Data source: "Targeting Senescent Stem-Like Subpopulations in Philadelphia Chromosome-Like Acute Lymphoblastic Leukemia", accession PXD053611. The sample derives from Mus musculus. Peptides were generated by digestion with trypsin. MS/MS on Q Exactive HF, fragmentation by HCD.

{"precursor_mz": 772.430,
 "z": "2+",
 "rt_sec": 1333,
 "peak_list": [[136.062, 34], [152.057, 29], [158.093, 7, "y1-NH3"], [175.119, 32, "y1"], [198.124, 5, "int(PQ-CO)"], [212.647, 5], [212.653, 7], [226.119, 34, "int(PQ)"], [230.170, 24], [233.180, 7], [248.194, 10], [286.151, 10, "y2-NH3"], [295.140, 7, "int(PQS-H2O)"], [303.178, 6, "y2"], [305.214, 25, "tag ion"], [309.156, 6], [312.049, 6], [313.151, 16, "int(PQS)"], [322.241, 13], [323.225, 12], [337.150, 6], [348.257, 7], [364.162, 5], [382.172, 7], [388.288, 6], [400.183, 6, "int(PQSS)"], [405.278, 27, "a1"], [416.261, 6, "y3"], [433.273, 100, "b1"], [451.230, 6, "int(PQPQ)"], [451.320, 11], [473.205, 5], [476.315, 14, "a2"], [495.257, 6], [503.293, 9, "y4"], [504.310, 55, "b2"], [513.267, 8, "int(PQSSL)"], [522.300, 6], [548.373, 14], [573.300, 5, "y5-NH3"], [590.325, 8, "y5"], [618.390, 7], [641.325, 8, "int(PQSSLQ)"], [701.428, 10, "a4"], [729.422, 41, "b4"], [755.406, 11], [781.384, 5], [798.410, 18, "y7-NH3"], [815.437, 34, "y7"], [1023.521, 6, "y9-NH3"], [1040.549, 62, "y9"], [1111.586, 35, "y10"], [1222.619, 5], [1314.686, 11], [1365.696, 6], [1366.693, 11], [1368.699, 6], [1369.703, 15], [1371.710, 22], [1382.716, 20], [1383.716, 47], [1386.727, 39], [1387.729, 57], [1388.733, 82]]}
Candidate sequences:
#1 [TMTpro]-QAPQPQSSLQR [99%]
Modifications: a TMTpro tag on the N-terminus
Bond coverage: 8 of 10
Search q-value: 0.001
From protein: Transcriptional repressor p66-beta (Gatad2b, Q8VHR5)